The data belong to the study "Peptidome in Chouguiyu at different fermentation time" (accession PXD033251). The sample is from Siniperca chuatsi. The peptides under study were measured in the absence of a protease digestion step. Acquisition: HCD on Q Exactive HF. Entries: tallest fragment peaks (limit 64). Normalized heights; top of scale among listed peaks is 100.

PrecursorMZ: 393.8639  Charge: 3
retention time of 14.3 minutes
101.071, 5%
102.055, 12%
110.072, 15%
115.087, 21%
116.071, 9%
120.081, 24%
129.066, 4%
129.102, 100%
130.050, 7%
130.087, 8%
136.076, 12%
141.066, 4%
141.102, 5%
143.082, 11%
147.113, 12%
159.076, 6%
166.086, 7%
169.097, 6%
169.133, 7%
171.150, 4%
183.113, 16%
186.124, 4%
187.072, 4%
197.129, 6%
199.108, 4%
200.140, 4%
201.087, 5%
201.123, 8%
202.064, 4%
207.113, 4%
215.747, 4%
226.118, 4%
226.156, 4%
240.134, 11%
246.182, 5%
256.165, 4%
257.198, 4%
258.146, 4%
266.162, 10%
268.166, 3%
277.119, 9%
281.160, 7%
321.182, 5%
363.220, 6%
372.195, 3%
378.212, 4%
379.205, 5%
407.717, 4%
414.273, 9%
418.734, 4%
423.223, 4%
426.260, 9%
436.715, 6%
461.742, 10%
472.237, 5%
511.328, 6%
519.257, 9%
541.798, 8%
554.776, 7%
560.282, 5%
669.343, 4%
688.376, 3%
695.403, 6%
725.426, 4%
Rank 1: AADSFKHKEF, secure
Mods: none | Theoretical neutral mass: 1178.5720 Da | Mass error: -1.8 ppm | Explained intensity: 26% | Residues whose order the peaks leave open: S4-F5, K8-E9
Marked peaks: 102.055 is imm(E) | 110.072 is imm(H) | 115.087 is a2 | 120.081 is imm(F) | 143.082 is b2 | 166.086 is y1 | 277.119 is y2-H2O | 423.223 is y3 | 461.742 is y7++ | 519.257 is y8++ | 554.776 is y9++ | 560.282 is y4 | 688.376 is y5